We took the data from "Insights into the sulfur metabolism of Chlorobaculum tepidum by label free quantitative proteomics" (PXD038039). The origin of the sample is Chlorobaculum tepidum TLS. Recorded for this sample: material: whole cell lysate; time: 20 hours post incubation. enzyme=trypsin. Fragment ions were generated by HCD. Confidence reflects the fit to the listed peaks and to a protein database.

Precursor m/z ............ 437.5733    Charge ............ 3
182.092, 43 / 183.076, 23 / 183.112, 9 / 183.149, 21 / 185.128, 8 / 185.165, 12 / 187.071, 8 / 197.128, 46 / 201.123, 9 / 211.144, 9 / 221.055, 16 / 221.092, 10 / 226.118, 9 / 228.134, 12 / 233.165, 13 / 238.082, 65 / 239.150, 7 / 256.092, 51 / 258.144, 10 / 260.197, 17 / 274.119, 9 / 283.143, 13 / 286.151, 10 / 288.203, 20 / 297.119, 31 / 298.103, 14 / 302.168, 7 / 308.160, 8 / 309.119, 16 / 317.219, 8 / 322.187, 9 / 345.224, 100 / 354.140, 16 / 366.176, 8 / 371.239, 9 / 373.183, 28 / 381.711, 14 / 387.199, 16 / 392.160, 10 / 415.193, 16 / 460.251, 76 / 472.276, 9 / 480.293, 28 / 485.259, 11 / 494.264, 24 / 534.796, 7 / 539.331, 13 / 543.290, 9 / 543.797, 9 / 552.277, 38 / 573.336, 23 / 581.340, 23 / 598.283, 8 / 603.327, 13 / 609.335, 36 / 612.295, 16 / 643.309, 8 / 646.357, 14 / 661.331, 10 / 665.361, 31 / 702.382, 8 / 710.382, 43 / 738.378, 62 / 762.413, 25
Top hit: [Glu->pyro-Glu]-EIVREELDGLR (65%)
Fragment assignments: 197.128 is a2, 288.203 is y2, 345.224 is y3, 415.193 is int REE, 460.251 is y4, 480.293 is b4, 485.259 is y8-H2O++, 494.264 is y8++, 534.796 is y9-H2O++, 543.797 is y9++, 573.336 is y5, 581.340 is a5, 609.335 is b5, 702.382 is y6, 710.382 is a6, 738.378 is b6